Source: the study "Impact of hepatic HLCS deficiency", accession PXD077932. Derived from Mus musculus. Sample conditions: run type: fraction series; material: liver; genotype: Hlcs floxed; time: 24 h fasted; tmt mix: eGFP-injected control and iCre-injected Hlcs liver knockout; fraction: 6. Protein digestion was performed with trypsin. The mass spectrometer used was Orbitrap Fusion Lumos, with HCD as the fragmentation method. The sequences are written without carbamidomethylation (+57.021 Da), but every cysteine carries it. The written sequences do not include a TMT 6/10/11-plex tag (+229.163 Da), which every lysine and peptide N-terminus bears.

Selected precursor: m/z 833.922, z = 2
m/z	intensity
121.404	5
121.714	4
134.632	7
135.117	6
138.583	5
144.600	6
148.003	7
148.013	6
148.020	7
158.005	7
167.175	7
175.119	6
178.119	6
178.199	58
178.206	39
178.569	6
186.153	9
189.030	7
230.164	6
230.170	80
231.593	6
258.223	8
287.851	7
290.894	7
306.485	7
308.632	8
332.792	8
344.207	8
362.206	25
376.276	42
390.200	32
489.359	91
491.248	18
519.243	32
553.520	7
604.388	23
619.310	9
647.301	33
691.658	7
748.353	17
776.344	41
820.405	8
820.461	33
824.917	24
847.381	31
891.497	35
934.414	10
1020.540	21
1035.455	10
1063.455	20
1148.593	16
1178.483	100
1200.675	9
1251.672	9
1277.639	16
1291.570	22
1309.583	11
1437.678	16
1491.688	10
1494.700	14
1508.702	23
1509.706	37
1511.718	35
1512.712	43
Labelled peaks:
- 230.170: intact tag
- 362.206: a(1)
- 376.276: y(1)
- 390.200: b(1)
- 489.359: y(2)
- 491.248: a(2)
- 519.243: b(2)
- 604.388: y(3)
- 619.310: a(3)
- 647.301: b(3)
- 748.353: a(4)
- 776.344: b(4)
- 820.461: y(5)
- 824.917: precursor-H2O 2+
- 847.381: b(5)
- 891.497: y(6)
- 934.414: b(6)
- 1020.540: y(7)
- 1035.455: a(7)
- 1063.455: b(7)
- 1148.593: y(8)
- 1178.483: b(8)
- 1277.639: y(9)
- 1291.570: b(9)
Peptide: CEQEASEDLK
Posterior probability: 0.99
Modifications: only the fixed ones
Calculated mass: 1665.8285 Da
Share of listed intensity explained: 61%
Bonds covered: 9 of 9